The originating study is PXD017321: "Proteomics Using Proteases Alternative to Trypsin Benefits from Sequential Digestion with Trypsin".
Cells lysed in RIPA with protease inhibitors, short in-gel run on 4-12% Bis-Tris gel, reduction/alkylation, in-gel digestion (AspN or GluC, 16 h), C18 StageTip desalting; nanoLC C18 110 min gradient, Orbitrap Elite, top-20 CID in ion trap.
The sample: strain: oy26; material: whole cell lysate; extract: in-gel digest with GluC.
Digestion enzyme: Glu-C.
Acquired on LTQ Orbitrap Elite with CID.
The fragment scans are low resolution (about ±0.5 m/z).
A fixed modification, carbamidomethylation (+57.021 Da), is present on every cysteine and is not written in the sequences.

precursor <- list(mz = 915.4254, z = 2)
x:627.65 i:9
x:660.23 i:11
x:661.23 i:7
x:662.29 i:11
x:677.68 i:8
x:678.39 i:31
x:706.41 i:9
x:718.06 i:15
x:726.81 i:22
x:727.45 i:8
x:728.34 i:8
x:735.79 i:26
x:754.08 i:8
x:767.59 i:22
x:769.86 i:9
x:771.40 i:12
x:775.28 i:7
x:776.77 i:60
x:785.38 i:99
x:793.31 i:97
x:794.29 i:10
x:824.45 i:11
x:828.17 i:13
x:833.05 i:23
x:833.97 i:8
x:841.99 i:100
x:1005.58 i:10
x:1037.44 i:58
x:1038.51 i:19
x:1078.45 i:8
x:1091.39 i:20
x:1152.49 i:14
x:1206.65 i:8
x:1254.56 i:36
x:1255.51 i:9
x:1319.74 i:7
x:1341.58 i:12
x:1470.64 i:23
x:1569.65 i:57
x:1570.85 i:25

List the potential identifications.
#1 SYLKADDPSNYSEVIE	0.99

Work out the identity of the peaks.
mz,ion
660.23,b6-H2O
678.39,b6
735.79,b13^2
775.28,b7-H2O
785.38,b14^2
793.31,b7
794.29,b7+i
841.99,b15^2
1037.44,y9
1038.51,y9+i
1091.39,b10
1152.49,y10
1254.56,b11
1255.51,b11+i
1341.58,b12
1470.64,b13
1569.65,b14

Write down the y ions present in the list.
y9 and y10.

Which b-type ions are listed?
b6, b7, b10, b11, b12, b13, b14 and b15.